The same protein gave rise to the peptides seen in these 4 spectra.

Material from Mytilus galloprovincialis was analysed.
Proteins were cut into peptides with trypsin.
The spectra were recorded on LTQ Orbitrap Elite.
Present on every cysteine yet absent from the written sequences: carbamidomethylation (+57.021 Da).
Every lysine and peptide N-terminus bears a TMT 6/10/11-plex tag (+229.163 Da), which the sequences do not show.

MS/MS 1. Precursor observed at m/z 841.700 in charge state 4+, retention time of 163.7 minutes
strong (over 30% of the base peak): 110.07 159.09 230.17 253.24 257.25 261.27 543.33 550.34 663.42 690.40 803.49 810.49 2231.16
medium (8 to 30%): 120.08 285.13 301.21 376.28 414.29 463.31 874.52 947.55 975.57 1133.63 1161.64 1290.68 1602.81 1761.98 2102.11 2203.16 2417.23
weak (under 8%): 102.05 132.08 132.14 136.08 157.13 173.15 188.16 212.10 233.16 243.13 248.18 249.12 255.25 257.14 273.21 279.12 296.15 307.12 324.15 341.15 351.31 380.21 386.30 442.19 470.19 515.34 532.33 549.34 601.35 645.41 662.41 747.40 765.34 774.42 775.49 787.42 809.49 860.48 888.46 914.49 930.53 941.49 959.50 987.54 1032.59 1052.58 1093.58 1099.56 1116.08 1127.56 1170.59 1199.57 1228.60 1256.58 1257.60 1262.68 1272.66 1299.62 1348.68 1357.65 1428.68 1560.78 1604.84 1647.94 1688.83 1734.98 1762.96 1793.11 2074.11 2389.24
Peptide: AIEFIATGEEKNPNEEWHFLSSK
Posterior probability: 0.99
Peak labels: 810.49 [y5]; 663.42 [y4]; 110.07 [H immonium]; 550.34 [y3]; 690.40 [b4]; 2231.16 [b16]; 230.17 [tag ion]; 543.33 [b3]; 803.49 [b5]; 159.09 [W immonium]; 947.55 [y6]; 874.52 [b6]; 1761.98 [b12]; 463.31 [y2]; 301.21 [b1]; 120.08 [F immonium]; 376.28 [y1]; 975.57 [b7]; 2102.11 [b15]; 414.29 [b2]; 1133.63 [y7]; 2417.23 [b17]; 285.13 [int. HF]; 1290.68 [b10]; 2203.16 [y14]; 1602.81 [y11]; 1161.64 [b9]; 257.14 [int. HF-CO]; 273.21 [a1]; 2389.24 [a17]; 662.41 [a4]; 324.15 [int. WH]; 341.15 [int. PNE]; 212.10 [int. NP]; 775.49 [a5]; 470.19 [int. PNEE]; 2074.11 [y13]; 1262.68 [y8]; 386.30 [a2]; 1032.59 [b8]; 1647.94 [b11]; 102.05 [E immonium]; 515.34 [a3]; 532.33 [y3-H2O]; 930.53 [y6-NH3]; 601.35 [int. EKN]; 645.41 [y4-H2O]; 296.15 [int. WH-CO]; 243.13 [int. IE]; 1116.08 [b16 2+]; 1272.66 [b10-H2O]

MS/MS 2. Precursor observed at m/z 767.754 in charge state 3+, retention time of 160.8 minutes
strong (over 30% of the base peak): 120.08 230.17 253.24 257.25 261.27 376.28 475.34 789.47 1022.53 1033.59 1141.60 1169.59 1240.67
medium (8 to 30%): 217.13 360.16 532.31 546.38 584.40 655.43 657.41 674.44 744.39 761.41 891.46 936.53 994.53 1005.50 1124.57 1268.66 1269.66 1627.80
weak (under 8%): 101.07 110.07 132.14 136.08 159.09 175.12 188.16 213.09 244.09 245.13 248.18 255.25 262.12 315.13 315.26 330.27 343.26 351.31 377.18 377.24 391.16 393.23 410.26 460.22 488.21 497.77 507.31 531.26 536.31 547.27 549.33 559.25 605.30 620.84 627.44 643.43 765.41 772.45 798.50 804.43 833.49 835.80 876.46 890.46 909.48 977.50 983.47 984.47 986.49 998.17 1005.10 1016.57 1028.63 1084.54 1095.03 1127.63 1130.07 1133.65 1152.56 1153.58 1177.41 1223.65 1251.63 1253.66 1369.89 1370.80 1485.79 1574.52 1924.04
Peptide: YRPDFNFVPFDQAVK
Posterior probability: 0.99
Peak labels: 1141.60 [a7]; 1240.67 [a8]; 1033.59 [y7]; 1022.53 [b6]; 1169.59 [b7]; 120.08 [F immonium]; 376.28 [y1]; 230.17 [tag ion]; 475.34 [y2]; 789.47 [y5]; 674.44 [y4]; 546.38 [y3]; 217.13 [int. PF-CO]; 936.53 [y6]; 1005.50 [b6-NH3]; 744.39 [b4-NH3]; 761.41 [b4]; 360.16 [int. PDF]; 657.41 [y4-NH3]; 532.31 [b2-NH3]; 1627.80 [b11]; 891.46 [b5-NH3]; 994.53 [a6]; 1269.66 [b8 iso1]; 1268.66 [b8]; 559.25 [int. PFDQA]; 245.13 [int. PF]; 488.21 [int. PFDQ]; 136.08 [Y immonium]; 1152.56 [b7-NH3]; 549.33 [b2]; 244.09 [int. DQ]; 101.07 [Q immonium]; 391.16 [int. FDQ]; 1251.63 [b8-NH3]; 213.09 [int. PD]; 315.13 [int. DQA]; 1016.57 [y7-NH3]; 393.23 [b1]; 262.12 [int. FN]

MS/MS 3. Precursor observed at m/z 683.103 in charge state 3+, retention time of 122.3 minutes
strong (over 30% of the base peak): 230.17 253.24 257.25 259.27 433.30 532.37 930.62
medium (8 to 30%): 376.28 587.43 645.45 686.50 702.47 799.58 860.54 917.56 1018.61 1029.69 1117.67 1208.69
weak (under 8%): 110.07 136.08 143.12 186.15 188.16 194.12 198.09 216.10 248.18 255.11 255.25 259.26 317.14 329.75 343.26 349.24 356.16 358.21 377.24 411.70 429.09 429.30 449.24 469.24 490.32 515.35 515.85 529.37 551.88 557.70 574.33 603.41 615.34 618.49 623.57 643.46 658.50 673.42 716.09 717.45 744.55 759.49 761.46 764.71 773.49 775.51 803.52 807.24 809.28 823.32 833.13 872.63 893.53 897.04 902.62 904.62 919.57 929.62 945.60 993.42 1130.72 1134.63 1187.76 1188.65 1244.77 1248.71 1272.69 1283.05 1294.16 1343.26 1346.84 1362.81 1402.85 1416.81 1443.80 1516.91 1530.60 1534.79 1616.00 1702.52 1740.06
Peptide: KVIMVTGGTGLVGK
Posterior probability: 0.99
Peak labels: 433.30 [y2]; 230.17 [tag ion]; 532.37 [y3]; 930.62 [b4]; 917.56 [y8]; 1018.61 [y9]; 799.58 [b3]; 702.47 [y5]; 860.54 [y7]; 376.28 [y1]; 1029.69 [b5]; 686.50 [b2]; 587.43 [b1]; 645.45 [y4]; 1117.67 [y10]; 1248.71 [y11]; 1402.85 [b10]; 803.52 [y6]; 1244.77 [b8]; 658.50 [a2]; 902.62 [a4]; 673.42 [b9 2+]; 198.09 [int. TGG-H2O]; 1187.76 [b7]; 515.35 [b5 2+]; 216.10 [int. TGG]; 317.14 [int. TGGT]

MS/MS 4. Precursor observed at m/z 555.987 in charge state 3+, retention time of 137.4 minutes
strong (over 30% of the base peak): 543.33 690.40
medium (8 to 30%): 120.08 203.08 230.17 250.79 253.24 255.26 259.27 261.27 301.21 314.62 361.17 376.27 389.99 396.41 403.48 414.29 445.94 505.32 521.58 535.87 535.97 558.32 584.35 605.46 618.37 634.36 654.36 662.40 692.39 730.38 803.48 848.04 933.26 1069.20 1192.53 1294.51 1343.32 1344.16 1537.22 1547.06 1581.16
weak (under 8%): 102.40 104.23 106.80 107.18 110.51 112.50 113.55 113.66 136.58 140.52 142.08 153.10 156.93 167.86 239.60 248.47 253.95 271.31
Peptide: AIEFIATGEEK
Posterior probability: 0.99
Peak labels: 690.40 [b4]; 543.33 [b3]; 230.17 [tag ion]; 803.48 [b5]; 376.27 [y1]; 634.36 [y3]; 120.08 [F immonium]; 414.29 [b2]; 662.40 [a4]; 505.32 [y2]; 301.21 [b1]

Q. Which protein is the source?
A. GDP-L-fucose synthase (MGAL_10B027456, A0A8B6CCQ1).

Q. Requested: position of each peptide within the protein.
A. KVIMVTGGTGLVGK (5-18), AIEFIATGEEK (19-29), AIEFIATGEEKNPNEEWHFLSSK (19-41), YRPDFNFVPFDQAVK (289-303).

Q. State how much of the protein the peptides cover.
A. They account for 52 of the protein's 318 residues (16%).